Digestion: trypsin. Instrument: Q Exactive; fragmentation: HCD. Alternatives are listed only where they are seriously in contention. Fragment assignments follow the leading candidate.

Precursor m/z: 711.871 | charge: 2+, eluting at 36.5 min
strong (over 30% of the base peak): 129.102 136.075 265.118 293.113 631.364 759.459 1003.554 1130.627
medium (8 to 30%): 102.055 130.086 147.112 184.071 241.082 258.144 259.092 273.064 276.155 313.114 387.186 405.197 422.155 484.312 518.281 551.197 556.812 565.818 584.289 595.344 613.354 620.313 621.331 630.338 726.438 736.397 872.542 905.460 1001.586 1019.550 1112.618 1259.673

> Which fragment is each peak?
y_1 +K at 147.11, y_2 +E at 276.16, y_3 +E at 405.20, y_4 +L at 518.28, y_5 +L at 631.36, y_6 +K at 759.46, y_7 +I at 872.54, y_8 +E at 1001.59, y_9 +E at 1130.63, y_9²⁺ at 565.82, y_10 +E at 1259.67, y_10²⁺ at 630.34, b_2 +YE at 293.11, b_3 +E at 422.16, b_4 +E at 551.20, b_7 +IKL at 905.46, y_1-H2O at 129.10, y_1-NH3 at 130.09, y_2-H2O at 258.14, y_3-H2O at 387.19, y_5-H2O at 613.35, y_9-H2O at 1112.62, y_9-H2O²⁺ at 556.81, y_10-H2O²⁺ at 621.33, a_2 at 265.12, internal-EE-H2O at 241.08, internal-EE at 259.09, internal-EIKL at 484.31, imm E at 102.06, imm Y at 136.08

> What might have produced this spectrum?
YEEEIKLLEEK (near certain, 99%)

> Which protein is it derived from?
Tropomyosin beta chain (TPM2, P07951), residues 221 to 231.

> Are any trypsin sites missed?
1, on the C-terminal side of K6.

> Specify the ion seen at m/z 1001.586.
The ion observed at m/z 1001.586 is y_8. It represents the last 8 residues (EIKLLEEK), charge 1+.